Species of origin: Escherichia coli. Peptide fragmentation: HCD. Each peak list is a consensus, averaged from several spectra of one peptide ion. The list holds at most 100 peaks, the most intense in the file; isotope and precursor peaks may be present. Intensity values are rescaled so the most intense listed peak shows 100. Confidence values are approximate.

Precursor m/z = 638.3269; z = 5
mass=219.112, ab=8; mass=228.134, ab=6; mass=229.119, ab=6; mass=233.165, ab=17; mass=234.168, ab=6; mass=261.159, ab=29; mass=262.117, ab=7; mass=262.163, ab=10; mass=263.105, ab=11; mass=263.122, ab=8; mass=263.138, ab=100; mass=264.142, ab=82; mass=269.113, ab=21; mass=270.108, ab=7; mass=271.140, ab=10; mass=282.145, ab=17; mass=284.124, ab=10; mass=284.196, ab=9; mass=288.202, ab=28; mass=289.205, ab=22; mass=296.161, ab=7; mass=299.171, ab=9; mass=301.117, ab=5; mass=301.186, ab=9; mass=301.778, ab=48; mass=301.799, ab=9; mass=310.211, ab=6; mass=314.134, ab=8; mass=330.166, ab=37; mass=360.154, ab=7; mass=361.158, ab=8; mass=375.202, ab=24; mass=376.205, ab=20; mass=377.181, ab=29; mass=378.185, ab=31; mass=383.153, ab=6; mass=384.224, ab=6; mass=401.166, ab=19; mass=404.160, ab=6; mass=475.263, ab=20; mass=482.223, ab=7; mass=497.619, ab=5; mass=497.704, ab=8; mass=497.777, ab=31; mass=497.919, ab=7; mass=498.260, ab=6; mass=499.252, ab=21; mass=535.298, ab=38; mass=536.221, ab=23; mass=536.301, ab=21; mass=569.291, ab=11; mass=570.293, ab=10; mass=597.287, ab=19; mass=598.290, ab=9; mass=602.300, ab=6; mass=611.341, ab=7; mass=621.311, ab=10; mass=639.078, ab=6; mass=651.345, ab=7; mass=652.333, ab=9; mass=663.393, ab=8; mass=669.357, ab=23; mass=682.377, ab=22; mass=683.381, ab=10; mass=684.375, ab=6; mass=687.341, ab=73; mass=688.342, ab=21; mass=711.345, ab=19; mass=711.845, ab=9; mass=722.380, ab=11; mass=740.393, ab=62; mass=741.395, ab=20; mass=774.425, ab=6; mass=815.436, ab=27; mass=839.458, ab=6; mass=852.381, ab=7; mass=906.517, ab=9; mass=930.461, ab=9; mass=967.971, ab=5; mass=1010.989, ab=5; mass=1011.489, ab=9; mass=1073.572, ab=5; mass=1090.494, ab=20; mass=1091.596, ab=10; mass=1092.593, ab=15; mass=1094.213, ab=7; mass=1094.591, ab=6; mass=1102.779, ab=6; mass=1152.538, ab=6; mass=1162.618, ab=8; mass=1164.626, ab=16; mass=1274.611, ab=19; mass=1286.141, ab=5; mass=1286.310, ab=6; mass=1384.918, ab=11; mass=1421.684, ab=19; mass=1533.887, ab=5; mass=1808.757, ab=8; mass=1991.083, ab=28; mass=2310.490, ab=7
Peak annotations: 228.134: internal-GAV; 282.145: b3-NH3; 299.171: b3; 314.134: internal-PDT; 404.160: internal-C(cam)DK; 475.263: y4; 482.223: b5-NH3; 499.252: b5; 651.345: b7-H2O; 652.333: b7-NH3; 669.357: b7; 687.341: y6; 688.342: y6 13C; 711.345: y12++; 711.845: y12++ 13C; 722.380: b8-H2O; 740.393: b8; 741.395: b8 13C; 815.436: y7; 839.458: b9; 930.461: y8; 1010.989: y19++; 1011.489: y19++ 13C; 1090.494: y9; 1274.611: y11; 1421.684: y12
Top candidate: QAVAEIGAVASGISGSGPTLFALC(cam)DKPDTAQR
Chance of being right: 0.90
Close rivals: none
Molecular formula: C136H223N39O47S | Bonds covered: 13 of 31